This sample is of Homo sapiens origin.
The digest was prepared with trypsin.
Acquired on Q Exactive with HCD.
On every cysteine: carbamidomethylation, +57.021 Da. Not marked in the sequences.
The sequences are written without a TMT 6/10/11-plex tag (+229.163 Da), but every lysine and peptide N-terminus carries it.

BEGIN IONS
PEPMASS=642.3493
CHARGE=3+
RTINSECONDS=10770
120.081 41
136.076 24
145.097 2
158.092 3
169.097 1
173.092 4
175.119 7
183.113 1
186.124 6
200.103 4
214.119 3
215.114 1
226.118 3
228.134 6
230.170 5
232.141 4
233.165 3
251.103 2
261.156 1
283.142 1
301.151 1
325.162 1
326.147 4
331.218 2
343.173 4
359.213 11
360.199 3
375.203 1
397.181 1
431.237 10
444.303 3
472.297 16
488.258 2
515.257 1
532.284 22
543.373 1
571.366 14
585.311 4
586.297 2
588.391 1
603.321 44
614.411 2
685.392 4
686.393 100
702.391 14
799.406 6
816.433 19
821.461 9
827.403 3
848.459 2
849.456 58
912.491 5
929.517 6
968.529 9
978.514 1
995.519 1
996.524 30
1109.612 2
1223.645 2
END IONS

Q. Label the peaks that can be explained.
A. 175.119 (y1), 232.141 (y2), 360.199 (y3), 431.237 (y4), 532.284 (y5), 603.321 (y6), 702.391 (y7), 816.433 (y8), 929.517 (y9), 359.213 (b1), 472.297 (b2), 571.366 (b3), 686.393 (b4), 849.456 (b5), 996.524 (b6), 1109.612 (b7), 1223.645 (b8), 158.092 (y1-NH3), 215.114 (y2-NH3), 343.173 (y3-NH3), 515.257 (y5-NH3), 585.311 (y6-H2O), 586.297 (y6-NH3), 799.406 (y8-NH3), 912.491 (y9-NH3), 978.514 (b6-H2O), 331.218 (a1), 444.303 (a2), 543.373 (a3), 821.461 (a5), 968.529 (a6), 145.097 (internal-AT-CO), 173.092 (internal-AT), 186.124 (internal-NV-CO), 200.103 (internal-AQ), 214.119 (internal-NV), 228.134 (internal-LN), 283.142 (internal-TAQ-H2O), 301.151 (internal-TAQ), 375.203 (internal-FLN), 120.081 (imm F), 136.076 (imm Y), 230.170 (tag ion)

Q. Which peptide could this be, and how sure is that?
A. ELVDYFLNVATAQGR [secure]

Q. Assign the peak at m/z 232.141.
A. The signal at m/z 232.141 corresponds to y2, namely the last 2 residues (GR), charge 1+.